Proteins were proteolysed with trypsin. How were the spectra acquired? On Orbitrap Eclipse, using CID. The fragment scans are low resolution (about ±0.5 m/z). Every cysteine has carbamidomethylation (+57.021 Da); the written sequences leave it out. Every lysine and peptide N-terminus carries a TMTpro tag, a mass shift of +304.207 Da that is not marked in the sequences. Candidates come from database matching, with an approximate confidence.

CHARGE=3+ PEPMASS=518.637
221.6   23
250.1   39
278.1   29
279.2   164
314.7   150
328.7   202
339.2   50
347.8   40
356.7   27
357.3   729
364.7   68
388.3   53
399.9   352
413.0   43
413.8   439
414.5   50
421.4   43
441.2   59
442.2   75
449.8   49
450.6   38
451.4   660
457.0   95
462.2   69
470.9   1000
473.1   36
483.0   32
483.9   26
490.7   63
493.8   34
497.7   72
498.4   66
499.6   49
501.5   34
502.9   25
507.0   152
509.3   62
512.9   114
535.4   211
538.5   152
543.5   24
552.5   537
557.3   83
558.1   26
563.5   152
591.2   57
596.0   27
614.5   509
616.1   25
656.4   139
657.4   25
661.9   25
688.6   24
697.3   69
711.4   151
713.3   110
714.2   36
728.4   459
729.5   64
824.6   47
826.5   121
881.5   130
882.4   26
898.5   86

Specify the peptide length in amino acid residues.
The peptide has 8 residues.

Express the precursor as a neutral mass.
M = (m/z − 1.00728) × 3 = 1552.889 Da.

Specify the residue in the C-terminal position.
K, lysine.

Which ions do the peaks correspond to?
* 451.4 = y1 +K
* 614.5 = y2 +Y
* 728.4 = y3 +N
* 421.4 = y4^2+ +L
* 898.5 = y5 +G
* 449.8 = y5^2+
* 442.2 = b1 +H
* 557.3 = b2 +D
* 279.2 = b2^2+
* 656.4 = b3 +V
* 328.7 = b3^2+
* 713.3 = b4 +G
* 357.3 = b4^2+
* 826.5 = b5 +L
* 413.8 = b5^2+
* 470.9 = b6^2+ +N
* 552.5 = b7^2+ +Y
* 711.4 = y3-NH3
* 881.5 = y5-NH3
* 512.9 = p-H2O^3+
* 558.1 = b2 isotope
* 657.4 = b3 isotope
* 714.2 = b4 isotope
* 729.5 = y3 isotope
* 882.4 = y5-NH3 isotope

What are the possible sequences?
HDVGLNYK
Assignment confidence: very high